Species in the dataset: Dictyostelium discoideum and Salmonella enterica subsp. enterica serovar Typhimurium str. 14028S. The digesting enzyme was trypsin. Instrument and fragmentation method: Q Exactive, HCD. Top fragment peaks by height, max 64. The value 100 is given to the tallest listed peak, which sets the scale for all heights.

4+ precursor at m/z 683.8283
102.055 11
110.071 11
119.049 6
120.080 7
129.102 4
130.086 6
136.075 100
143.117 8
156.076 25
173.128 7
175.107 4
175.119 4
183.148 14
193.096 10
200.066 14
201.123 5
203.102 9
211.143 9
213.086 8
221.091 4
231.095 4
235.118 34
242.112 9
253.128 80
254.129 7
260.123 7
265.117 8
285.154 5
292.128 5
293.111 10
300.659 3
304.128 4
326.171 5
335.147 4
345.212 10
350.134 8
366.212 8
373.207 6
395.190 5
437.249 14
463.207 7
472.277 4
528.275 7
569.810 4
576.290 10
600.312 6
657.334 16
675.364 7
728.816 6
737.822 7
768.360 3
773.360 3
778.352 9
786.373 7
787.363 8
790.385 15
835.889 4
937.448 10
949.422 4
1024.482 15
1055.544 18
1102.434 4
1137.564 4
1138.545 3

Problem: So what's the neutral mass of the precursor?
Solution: The calculation (m/z − 1.00728) × 4 returns 2731.284 Da.

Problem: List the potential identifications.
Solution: TTGIVM[Oxidation]DSGDGVSHTVPIYEGYALPH
Chance of being right: 0.99
Competing matches: none

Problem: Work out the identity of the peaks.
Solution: imm(Y) 136.075 | y2 253.128 | y2-H2O 235.118 | y1 156.076 | y6 657.334 | PI-CO internal 183.148 | y4 437.249 | imm(E) 102.055 | imm(H) 110.071 | GY-CO internal 193.096 | a4 345.212 | YE internal 293.111 | b3-H2O 242.112 | b2 203.102 | PI internal 211.143 | b16-H2O++ 778.352 | YEG internal 350.134 | YE-CO internal 265.117 | b16++ 787.363 | y3 366.212 | y7 786.373 | b3 260.123 | TV-CO internal 173.128 | b15++ 737.822 | b15-H2O++ 728.816 | b4 373.207 | y5 600.312 | GYA internal 292.128 | TV internal 201.123 | b17++ 835.889 | b5 472.277 | a2 175.107 | GY internal 221.091 | y5++ 300.659 | y7-H2O 768.360

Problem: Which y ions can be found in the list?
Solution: y1, y2, y3, y4, y5, y6 and y7.